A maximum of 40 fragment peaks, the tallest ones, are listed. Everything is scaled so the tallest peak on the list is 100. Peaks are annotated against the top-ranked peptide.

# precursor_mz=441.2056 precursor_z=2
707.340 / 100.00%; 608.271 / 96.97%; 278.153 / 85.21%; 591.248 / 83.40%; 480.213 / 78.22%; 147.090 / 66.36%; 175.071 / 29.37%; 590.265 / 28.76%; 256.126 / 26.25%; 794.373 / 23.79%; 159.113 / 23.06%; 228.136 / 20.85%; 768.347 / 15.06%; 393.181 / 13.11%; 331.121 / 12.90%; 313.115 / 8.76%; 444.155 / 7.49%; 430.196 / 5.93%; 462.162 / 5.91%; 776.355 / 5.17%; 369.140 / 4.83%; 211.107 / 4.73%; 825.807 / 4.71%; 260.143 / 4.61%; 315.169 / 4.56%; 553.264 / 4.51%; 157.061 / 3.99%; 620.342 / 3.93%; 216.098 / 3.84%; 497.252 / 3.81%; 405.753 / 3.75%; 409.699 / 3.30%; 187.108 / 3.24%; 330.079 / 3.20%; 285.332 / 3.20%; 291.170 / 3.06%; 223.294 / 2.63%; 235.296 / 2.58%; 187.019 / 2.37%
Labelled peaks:
b2-H2O 157.061
int. SV-CO 159.113
b2 175.071
int. SV 187.108
int. QS 216.098
int. VQ 228.136
b3-H2O 256.126
y2-H2O 260.143
y2 278.153
int. SVQ 315.169
y3 393.181
int. VQSD 430.196
y4 480.213
y5-H2O 590.265
y5-NH3 591.248
y5 608.271
y6 707.340
y7-H2O 776.355
y7 794.373
Peptide matches:
* SSVQSDMK | 99%
Molecular formula: C34H60N10O15S | Monoisotopic mass: 880.3960 Da | Mass error: +0.7 ppm | Observed mass: 880.397 Da

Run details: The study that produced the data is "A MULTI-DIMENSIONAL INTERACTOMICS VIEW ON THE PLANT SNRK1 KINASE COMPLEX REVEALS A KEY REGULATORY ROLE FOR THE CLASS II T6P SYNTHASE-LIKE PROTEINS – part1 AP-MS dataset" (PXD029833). The biological material was derived from Arabidopsis thaliana. Proteolysis: trypsin.